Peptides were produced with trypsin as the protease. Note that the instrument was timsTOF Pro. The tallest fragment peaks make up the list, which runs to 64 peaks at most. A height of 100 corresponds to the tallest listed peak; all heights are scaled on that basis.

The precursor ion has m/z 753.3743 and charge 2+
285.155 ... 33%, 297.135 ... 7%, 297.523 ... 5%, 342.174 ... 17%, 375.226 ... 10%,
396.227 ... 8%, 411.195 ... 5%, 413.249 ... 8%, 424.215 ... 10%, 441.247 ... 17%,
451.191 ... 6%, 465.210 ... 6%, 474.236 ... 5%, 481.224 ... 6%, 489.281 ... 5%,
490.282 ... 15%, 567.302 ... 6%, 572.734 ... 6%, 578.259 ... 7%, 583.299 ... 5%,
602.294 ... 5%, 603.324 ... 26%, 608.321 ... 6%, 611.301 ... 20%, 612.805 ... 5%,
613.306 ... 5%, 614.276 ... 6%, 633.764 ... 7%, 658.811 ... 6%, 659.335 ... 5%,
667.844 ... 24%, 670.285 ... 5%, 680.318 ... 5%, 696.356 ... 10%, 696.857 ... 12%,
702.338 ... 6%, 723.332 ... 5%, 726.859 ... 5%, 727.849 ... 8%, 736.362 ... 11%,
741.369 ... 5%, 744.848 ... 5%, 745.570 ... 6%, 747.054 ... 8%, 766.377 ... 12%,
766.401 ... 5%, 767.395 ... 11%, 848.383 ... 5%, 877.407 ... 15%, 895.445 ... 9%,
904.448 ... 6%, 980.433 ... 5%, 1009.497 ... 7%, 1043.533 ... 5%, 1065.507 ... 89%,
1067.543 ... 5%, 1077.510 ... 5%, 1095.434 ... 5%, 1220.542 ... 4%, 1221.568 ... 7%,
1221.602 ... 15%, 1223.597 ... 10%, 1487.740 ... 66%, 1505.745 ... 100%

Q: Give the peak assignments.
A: y4+ (489.281), y5+ (603.324), y6+ (766.377), y9+ (1065.507), y11+ (1221.602), y11++ (611.301), y12++ (667.844), y13++ (696.356), b3+ (285.155), b4+ (342.174), b5+ (441.247), y7-NH3+ (877.407), y11-H2O++ (602.294), y12-NH3++ (659.335), b5-NH3+ (424.215), b8-NH3+ (723.332), a5+ (413.249), precursor+ (1505.745), y13++ isotope (696.857)

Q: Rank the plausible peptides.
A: NGIGVGNQYNNSLR
Reliability: very strong

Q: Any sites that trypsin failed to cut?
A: None were missed.